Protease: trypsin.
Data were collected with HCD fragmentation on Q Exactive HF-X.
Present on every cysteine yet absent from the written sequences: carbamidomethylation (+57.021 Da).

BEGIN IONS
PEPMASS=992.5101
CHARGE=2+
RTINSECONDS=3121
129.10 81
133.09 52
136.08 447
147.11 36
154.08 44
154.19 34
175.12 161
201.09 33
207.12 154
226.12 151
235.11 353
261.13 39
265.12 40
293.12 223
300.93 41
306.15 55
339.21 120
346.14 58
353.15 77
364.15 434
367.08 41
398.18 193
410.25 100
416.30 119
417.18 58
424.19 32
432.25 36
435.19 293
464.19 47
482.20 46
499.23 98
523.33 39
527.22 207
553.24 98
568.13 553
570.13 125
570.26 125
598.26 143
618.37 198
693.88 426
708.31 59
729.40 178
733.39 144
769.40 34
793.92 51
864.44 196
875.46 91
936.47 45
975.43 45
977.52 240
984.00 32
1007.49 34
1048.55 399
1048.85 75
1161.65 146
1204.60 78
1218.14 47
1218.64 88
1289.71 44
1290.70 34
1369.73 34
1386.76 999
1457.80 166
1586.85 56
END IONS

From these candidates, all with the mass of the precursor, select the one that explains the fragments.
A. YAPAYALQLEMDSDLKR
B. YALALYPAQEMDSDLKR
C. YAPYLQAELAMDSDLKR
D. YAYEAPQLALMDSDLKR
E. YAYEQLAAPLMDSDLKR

Option: D; peptide: YAYEAPQLALMDSDLKR.

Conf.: 99%
Annotated peaks:
1386.76  y12
136.08  imm Y
364.15  int(AYE)
693.88  y12²⁺
1048.55  y9
235.11  b2
435.19  int(AYEA)
977.52  y8
293.12  int(YE)
527.22  b4
618.37  y5
864.44  y7
398.18  b3
729.40  y13²⁺
1457.80  y13
175.12  y1
207.12  a2
226.12  int(PQ)
1161.65  y10
733.39  y6
598.26  b5
570.26  a5
339.21  int(PQL)
416.30  y3
410.25  int(APQL)
499.23  a4
875.46  y15²⁺
346.14  int(AYE-H2O)
1586.85  y14
793.92  y14²⁺
936.47  b8
1289.71  y11
265.12  int(YE-CO)
523.33  int(PQLAL)
1007.49  b9
1369.73  y12-NH3
201.09  int(EA)
984.00  p-NH3²⁺